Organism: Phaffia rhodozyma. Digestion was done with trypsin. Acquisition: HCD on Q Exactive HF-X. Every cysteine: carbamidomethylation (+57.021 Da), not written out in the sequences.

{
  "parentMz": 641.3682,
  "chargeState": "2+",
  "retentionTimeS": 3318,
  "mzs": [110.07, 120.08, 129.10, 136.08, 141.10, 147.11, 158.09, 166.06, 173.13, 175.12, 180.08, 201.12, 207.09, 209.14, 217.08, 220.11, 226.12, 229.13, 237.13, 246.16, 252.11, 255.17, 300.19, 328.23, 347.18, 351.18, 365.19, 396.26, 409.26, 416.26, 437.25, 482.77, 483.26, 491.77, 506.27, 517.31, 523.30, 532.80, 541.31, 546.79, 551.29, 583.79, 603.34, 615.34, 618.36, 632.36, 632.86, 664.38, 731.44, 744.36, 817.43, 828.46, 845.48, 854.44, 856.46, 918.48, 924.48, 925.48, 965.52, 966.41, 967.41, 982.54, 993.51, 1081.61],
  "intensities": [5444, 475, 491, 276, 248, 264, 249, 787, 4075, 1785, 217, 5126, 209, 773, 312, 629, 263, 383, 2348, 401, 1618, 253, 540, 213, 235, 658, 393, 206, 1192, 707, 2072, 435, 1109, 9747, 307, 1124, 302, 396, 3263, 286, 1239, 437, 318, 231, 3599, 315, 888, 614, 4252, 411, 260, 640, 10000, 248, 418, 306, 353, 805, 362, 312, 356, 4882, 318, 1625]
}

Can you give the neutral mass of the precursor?
1280.722 Da, found by subtracting 1.00728 from the m/z and multiplying the difference by 2.

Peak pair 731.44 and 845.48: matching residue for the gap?
Measured gap 114.04 versus residue mass 114.04: a match to asparagine (N).

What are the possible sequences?
1. SIVHNLTTGLAR (near certain)

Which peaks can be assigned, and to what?
y8 = 845.48 | y9^2 = 491.77 | Imm-H = 110.07 | b2 = 201.12 | y9 = 982.54 | y7 = 731.44 | a2 = 173.13 | y6 = 618.36 | y10^2 = 541.31 | VH internal = 237.13 | b4 = 437.25 | y1 = 175.12 | y10 = 1081.61 | HN internal = 252.11 | b5 = 551.29 | a4 = 409.26 | y5 = 517.31 | y9-NH3^2 = 483.26 | parent-NH3^2 = 632.86 | VH-CO internal = 209.14 | y4 = 416.26 | VHN internal = 351.18 | y8-NH3 = 828.46 | b6 = 664.38 | b3 = 300.19 | y9-H2O^2 = 482.77 | y2 = 246.16 | y10-NH3^2 = 532.80 | HNL internal = 365.19 | y2-NH3 = 229.13 | y9-NH3 = 965.52 | parent-H2O^2 = 632.36 | a5 = 523.30 | y1-NH3 = 158.09